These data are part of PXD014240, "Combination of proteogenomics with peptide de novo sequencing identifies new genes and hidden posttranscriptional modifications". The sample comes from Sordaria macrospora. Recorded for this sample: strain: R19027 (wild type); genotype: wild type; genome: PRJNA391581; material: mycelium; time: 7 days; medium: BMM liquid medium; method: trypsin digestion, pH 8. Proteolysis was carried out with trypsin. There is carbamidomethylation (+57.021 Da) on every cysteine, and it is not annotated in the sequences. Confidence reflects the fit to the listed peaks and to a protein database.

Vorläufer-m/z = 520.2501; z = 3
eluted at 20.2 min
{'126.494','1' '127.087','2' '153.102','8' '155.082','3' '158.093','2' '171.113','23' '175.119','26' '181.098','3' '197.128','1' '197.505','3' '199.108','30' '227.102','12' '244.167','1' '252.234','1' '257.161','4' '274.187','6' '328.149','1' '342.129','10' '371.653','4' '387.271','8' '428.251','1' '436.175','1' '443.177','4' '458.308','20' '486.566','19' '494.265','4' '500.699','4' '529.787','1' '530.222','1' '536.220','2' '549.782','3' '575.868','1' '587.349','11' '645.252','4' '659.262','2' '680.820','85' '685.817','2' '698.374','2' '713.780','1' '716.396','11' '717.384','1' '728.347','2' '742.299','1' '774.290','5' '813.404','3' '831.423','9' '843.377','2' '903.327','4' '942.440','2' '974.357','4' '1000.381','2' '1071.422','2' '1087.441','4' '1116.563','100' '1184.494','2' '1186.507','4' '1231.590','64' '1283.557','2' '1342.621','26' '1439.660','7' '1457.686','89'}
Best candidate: TPEDERDEEALVR - near certain, 99%
PTMs: none
Molecular formula: C63H103N19O27
Share of listed intensity explained: 87%
Cleavages seen: 12 of 12
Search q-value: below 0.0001
Observed mass: 1557.728 Da
Matched peaks: {"158.093": "y1-NH3", "171.113": "a2", "175.119": "y1", "181.098": "b2-H2O", "199.108": "b2", "227.102": "int PE", "257.161": "y2-NH3", "274.187": "y2", "328.149": "b3", "342.129": "int PED", "387.271": "y3", "443.177": "b4", "458.308": "y4", "486.566": "y12^3", "494.265": "y8^2", "530.222": "int EDER", "549.782": "y9-H2O^2", "587.349": "y5", "680.820": "y11^2", "716.396": "y6", "742.299": "int PEDERD", "813.404": "y7-H2O", "831.423": "y7", "1116.563": "y9", "1231.590": "y10", "1342.621": "y11-H2O", "1457.686": "y12"}